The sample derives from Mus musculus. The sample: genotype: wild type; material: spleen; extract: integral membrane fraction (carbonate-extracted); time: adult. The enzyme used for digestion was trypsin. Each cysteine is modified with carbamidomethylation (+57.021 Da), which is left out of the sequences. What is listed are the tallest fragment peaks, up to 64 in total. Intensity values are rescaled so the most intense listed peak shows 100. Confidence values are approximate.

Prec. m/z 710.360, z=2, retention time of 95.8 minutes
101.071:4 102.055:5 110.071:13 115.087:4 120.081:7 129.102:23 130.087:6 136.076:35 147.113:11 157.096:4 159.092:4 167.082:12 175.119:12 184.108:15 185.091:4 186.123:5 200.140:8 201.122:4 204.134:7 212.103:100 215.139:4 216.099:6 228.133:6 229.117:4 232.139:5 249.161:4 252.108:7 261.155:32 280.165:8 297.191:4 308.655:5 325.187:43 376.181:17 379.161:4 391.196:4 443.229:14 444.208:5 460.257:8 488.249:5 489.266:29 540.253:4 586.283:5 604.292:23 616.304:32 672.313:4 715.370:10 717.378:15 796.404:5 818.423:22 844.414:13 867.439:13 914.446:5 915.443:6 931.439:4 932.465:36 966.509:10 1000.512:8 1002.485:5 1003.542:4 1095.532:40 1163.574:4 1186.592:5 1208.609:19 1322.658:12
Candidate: PSGQFVVTDVEGGK (confidence 0.99)
Modifications: none | Calculated mass: 1418.7042 Da | Explained intensity: 31% | From protein: E3 ubiquitin-protein ligase TRIM32 (Trim32, Q8CH72) | Residues whose order the peaks leave open: G3-V6, V10-E11
Interpreted peaks: 147.11 [y1 +K], 204.13 [y2 +G], 261.16 [y3 +G], 489.27 [y5 +VE], 604.29 [y6 +D], 1322.66 [y13], 185.09 [b2 +PS], 616.30 [b6], 715.37 [b7 +V], 931.44 [b9 +TD], 129.10 [y1-H2O], 130.09 [y1-NH3], 186.12 [y2-H2O], 586.28 [y6-H2O], 443.23 [y9-H2O²⁺], 167.08 [b2-H2O], 157.10 [a2], 101.07 [imm. Q], 102.06 [imm. E], 120.08 [imm. F]